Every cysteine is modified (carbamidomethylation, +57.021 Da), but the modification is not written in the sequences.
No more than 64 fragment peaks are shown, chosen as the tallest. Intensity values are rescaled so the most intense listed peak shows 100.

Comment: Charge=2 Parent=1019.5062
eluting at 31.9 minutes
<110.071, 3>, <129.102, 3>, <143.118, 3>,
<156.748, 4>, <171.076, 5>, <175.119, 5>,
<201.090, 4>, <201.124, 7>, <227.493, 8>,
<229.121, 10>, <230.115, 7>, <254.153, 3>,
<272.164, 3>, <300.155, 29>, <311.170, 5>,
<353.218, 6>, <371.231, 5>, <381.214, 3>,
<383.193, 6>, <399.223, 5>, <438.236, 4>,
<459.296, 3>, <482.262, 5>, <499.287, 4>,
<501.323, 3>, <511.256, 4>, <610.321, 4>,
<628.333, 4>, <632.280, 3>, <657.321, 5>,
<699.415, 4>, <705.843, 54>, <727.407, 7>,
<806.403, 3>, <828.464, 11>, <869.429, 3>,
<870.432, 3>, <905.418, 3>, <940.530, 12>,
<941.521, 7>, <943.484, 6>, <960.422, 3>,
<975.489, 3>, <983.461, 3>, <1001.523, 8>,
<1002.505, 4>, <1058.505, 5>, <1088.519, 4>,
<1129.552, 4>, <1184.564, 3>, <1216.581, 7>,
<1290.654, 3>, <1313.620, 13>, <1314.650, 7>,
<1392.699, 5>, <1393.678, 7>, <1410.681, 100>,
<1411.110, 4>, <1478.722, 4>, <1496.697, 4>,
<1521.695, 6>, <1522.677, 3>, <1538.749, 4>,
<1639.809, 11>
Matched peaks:
1410.681	y13
705.843	y13 2+
300.155	b3
1313.620	y12
1639.809	y15
828.464	y7
229.121	b2
1393.678	y13-NH3
201.124	a2
230.115	internal TQ
1216.581	y11
727.407	y6
1521.695	y14-NH3
943.484	y8
399.223	b4
175.119	y1
1058.505	y9
657.321	y12 2+
1392.699	y13-H2O
371.231	a4
482.262	b5-H2O
1538.749	y14
628.333	b6
610.321	b6-H2O
1129.552	y10
381.214	b4-H2O
501.323	y4
272.164	a3
Candidate peptides:
  VEAVTQPPSADDTPEVLNR (99%)
PTMs: none
Elemental formula: C86H140N24O33
Error: -1.8 ppm
Matched intensity: 68%
Bond coverage: 14 of 18
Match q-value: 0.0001
Neutral mass: 2036.998 Da

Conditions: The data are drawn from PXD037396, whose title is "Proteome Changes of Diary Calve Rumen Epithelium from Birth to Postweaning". Sample: Bos taurus. Sample conditions: strain: Holstein; material: rumen epithelium. The proteins were cleaved with trypsin. Acquired on Q Exactive HF with HCD.